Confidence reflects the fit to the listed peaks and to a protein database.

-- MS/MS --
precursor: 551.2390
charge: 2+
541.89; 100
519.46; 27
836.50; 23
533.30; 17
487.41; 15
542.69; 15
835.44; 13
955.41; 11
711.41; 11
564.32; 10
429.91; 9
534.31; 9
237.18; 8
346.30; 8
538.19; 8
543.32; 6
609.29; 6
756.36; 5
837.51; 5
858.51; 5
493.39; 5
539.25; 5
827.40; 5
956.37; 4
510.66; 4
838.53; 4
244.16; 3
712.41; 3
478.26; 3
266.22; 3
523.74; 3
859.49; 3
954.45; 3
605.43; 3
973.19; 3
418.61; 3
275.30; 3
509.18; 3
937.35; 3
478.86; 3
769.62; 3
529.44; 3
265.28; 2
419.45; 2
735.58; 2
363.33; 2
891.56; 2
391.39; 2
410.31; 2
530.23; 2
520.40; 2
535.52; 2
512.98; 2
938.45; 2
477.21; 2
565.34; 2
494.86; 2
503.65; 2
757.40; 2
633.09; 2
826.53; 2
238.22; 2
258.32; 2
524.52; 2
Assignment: GADFM[+15.9949]AM[+15.9949]AQK
Estimated confidence: 99%
Other contenders: none close
Formula: C45H72N12O16S2; Monoisotopic mass: 1100.4631 Da; Mass error: +0.3 ppm; Intensity explained: 52%; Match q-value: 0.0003; Stretches of unproven order: G1-A2
Annotated peaks: y2+ 275.30 | y3+ 346.30 | y4+ 493.39 | y5+ 564.32 | y6+ 711.41 | y7+ 858.51 | y7++ 429.91 | y8++ 487.41 | b3+ 244.16 | b4+ 391.39 | b5+ 538.19 | b6+ 609.29 | b7+ 756.36 | b8+ 827.40 | b9+ 955.41 | b9-H2O+ 937.35 | a4+ 363.33 | p-H2O++ 541.89 | y5+ isotope 565.34 | y6+ isotope 712.41 | b7+ isotope 757.40 | y7+ isotope 859.49

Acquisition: Species listed for the study: Bathymodiolus thermophilus and Bathymodiolus azoricus. Experimental condition: material: gill tissue. The proteins underwent trypsin digestion. Fragment masses are of low resolution, good to about 0.5 m/z.